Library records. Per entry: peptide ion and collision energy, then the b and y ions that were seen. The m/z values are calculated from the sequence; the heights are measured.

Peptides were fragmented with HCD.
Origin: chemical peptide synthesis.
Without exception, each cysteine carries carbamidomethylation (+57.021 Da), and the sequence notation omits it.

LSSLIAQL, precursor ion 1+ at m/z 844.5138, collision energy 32
<peaks>
- 132.102,77 y1+
- 201.123,243 b2+
- 260.160,269 y2+
- 288.155,563 b3+
- 331.198,179 y3+
- 401.239,999 b4+
- 444.282,205 y4+
- 514.324,295 b5+
- 585.361,102 b6+
</peaks>

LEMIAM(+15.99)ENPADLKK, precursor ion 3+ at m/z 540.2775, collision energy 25
<peaks>
- 147.113,80 y1+
- 243.134,699 b2+
- 374.174,200 b3+
- 393.229,679 y7++
- 487.258,80 b4+
- 531.268,150 y9++
- 558.296,170 b5+
- 566.787,460 y10++
- 623.329,210 y11++
- 688.849,829 y12++
- 705.331,130 b6+
- 753.371,200 y13++
- 785.452,999 y7+
- 834.374,200 b7+
- 914.494,220 y8+
- 1061.530,80 y9+
- 1132.567,140 y10+
</peaks>

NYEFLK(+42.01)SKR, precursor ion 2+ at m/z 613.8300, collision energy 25
<peaks>
- 175.119,210 y1+
- 278.114,639 b2+
- 303.214,60 y2+
- 390.246,250 y3+
- 407.156,509 b3+
- 410.756,100 y6++
- 475.277,470 y7++
- 554.225,150 b4+
- 556.809,539 y8++
- 560.352,400 y4+
- 667.309,70 b5+
- 673.436,410 y5+
- 820.504,889 y6+
- 837.414,70 b6+
- 924.446,10 b7+
- 949.547,999 y7+
- 1052.541,20 b8+
- 1112.610,30 y8+
</peaks>

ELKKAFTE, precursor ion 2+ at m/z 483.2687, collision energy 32
<peaks>
- 148.060,999 y1+
- 243.134,40 b2+
- 249.108,829 y2+
- 362.205,70 y6++
- 371.229,20 b3+
- 396.177,60 y3+
- 409.742,300 b7++
- 418.747,280 y7++
- 499.324,30 b4+
- 570.361,100 b5+
- 595.309,410 y5+
- 717.429,120 b6+
- 723.404,629 y6+
- 818.477,130 b7+
- 836.488,30 y7+
</peaks>